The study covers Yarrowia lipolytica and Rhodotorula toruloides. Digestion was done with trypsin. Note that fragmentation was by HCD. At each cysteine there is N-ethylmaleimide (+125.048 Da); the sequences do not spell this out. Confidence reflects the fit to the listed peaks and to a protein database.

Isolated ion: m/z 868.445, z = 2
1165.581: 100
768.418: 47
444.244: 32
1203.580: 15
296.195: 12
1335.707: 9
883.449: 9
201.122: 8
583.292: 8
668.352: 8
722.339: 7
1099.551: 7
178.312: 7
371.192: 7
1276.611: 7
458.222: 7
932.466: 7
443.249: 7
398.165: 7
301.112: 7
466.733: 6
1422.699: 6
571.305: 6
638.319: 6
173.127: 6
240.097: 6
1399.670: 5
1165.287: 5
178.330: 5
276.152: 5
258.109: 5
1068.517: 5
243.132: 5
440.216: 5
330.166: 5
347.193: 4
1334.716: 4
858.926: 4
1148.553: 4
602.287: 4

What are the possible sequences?
1. ISIEQPNADPNLPAEK, probability 99%

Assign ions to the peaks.
a2 = 173.127 | b2 = 201.122 | internal EQ-H2O = 240.097 | internal IE = 243.132 | internal EQ = 258.109 | y2 = 276.152 | b3-H2O = 296.195 | internal NAD = 301.112 | y3-NH3 = 330.166 | y3 = 347.193 | internal IEQ = 371.192 | internal PNAD = 398.165 | b4 = 443.249 | y4 = 444.244 | internal SIEQ = 458.222 | b5 = 571.305 | y11^2 = 583.292 | y12-H2O^2 = 638.319 | b6 = 668.352 | y7 = 768.418 | y8 = 883.449 | y10 = 1068.517 | y11-NH3 = 1148.553 | y11 = 1165.581 | y12-NH3 = 1276.611 | y13 = 1422.699